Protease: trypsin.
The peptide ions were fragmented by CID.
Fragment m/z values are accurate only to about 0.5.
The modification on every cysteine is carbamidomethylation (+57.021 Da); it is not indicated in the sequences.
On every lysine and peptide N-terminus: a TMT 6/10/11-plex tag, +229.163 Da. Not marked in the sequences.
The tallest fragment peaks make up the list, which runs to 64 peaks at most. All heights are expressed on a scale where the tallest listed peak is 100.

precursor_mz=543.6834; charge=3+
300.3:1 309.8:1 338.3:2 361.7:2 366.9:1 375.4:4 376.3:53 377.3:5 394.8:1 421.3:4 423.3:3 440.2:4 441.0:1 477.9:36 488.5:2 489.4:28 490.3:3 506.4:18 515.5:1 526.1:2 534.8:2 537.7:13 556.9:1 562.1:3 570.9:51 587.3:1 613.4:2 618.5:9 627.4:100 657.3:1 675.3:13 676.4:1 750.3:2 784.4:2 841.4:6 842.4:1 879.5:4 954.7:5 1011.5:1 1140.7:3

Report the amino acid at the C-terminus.
That is lysine (K).

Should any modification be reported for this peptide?
No, none to report.

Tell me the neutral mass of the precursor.
The calculation (m/z − 1.00728) × 3 returns 1628.028 Da.

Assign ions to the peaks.
376.3: y1, 377.3: y1 M+1, 421.3: b6^2, 423.3: y6^2, 477.9: b7^2, 489.4: y2, 490.3: y2 M+1, 506.4: b8^2, 537.7: precursor-H2O^3, 562.1: b9-H2O^2, 570.9: b9^2, 618.5: y3, 627.4: b10^2, 675.3: y4, 676.4: y4 M+1, 784.4: b5, 954.7: b7, 1140.7: b9

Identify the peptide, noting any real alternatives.
LLTNLGLGEIK
Chance of being right: 99%
Runners-up: n/a

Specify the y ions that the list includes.
y1, y2, y3, y4 and y6.

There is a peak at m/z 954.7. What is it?
m/z 954.7: b7, the first 7 residues (LLTNLGL), charge 1+.

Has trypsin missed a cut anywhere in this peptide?
Missed sites: 0.